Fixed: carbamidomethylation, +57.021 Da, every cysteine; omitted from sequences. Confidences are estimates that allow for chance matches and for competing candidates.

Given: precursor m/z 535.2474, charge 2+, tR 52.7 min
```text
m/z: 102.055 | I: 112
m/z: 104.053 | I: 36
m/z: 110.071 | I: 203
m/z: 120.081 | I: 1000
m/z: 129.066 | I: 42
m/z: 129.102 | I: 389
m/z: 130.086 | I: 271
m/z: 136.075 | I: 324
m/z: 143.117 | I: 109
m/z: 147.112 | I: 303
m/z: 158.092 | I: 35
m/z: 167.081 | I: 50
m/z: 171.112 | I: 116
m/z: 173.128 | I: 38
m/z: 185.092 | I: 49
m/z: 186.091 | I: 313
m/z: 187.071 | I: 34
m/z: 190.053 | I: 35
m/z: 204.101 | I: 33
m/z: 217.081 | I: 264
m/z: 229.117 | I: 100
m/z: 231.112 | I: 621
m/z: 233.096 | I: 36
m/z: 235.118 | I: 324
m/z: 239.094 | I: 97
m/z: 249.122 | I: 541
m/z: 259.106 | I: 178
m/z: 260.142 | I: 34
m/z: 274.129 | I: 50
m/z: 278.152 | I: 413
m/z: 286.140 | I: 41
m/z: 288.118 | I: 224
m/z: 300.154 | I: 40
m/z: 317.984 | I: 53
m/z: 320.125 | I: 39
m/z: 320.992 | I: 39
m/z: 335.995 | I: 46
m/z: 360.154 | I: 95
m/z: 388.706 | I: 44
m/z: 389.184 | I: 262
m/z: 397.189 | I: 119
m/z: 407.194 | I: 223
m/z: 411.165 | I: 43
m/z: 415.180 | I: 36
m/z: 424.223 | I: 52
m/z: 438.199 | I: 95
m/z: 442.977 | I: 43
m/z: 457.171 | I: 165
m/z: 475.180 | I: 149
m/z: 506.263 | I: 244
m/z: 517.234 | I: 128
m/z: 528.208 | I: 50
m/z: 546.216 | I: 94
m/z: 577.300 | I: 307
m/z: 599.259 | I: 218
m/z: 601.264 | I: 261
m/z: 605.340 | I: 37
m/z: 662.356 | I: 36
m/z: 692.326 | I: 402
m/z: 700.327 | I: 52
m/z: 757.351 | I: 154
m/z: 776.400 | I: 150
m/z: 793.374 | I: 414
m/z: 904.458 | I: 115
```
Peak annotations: 147.11 [y1]; 278.15 [y2]; 407.19 [y3]; 506.26 [y4]; 577.30 [y5]; 692.33 [y6]; 793.37 [y7]; 397.19 [y7(2+)]; 129.10 [y1-H2O]; 130.09 [y1-NH3]; 260.14 [y2-H2O]; 389.18 [y3-H2O]; 259.11 [b2-H2O]; 360.15 [b3-H2O]; 475.18 [b4-H2O]; 546.22 [b5-H2O]; 102.06 [a1]; 249.12 [a2]; 143.12 [internal-AV-CO]; 171.11 [internal-AV]; 187.07 [internal-DA]; 217.08 [internal-TD]; 229.12 [internal-VE]; 286.14 [internal-DAV]; 288.12 [internal-TDA]; 300.15 [internal-AVE]; 415.18 [internal-DAVE]; 104.05 [M immonium]; 120.08 [F immonium]
Proposed peptides:
1. EFTDAVEMK (99%)
Mods: none
Elemental formula: C46H72N10O17S
Precursor mass error: +0.5 ppm
Backbone bonds with an ion: 7 of 8
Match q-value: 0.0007
Order taken from the database: E1-F2

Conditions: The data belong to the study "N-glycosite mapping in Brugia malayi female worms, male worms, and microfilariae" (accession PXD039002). The sample comes from Brugia malayi. Sample details: material: whole worms; time: adult female; treatment: PNGase F deglycosylation in 18O water; extract: total tryptic peptides (no enrichment). Peptides were generated by digestion with trypsin. Mass spectrometer: Q Exactive. Fragmentation method: HCD.